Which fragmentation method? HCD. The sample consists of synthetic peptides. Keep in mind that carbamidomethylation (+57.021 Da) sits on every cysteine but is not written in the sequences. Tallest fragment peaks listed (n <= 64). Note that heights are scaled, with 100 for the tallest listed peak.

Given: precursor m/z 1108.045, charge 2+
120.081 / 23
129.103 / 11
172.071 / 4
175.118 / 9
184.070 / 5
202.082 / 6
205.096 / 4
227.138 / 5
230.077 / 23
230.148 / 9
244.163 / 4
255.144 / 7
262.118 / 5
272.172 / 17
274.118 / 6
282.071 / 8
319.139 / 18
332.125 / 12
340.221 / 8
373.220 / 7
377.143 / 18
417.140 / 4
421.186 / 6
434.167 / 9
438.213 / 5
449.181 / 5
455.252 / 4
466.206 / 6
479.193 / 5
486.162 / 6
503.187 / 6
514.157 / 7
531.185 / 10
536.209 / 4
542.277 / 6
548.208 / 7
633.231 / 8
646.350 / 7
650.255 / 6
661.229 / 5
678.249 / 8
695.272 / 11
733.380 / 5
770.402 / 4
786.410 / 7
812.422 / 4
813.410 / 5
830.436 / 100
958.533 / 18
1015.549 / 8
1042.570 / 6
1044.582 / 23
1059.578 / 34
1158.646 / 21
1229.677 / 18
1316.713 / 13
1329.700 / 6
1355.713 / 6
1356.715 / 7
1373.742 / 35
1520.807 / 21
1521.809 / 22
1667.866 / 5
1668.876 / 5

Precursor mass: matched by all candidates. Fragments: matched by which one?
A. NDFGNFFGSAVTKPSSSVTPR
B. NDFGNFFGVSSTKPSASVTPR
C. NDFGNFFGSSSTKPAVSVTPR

A fits best.

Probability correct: 99%
Ions assigned:
y8 830.436
y14 1373.742
y10 1059.578
b2 230.077
F immonium 120.081
y15 13C 1521.809
y11 1158.646
y15 1520.807
y9 958.533
y12 1229.677
b3 377.143
internal-FGN 319.139
y2 272.172
y13 1316.713
b6 695.272
b5-17 531.185
internal-TK 230.148
y1 175.118
b4 434.167
b6-17 678.249
y6 646.350
b5 548.208
y14-17 1356.715
y2-17 255.144
y3 373.220
internal-FGNF 466.206
a2 202.082
y14-18 1355.713
y8-17 813.410
y16 13C 1668.876
y7 733.380
internal-NF 262.118
y16 1667.866
b4-17 417.140
internal-FG 205.096
y4-17 455.252
y8-18 812.422
internal-GN 172.071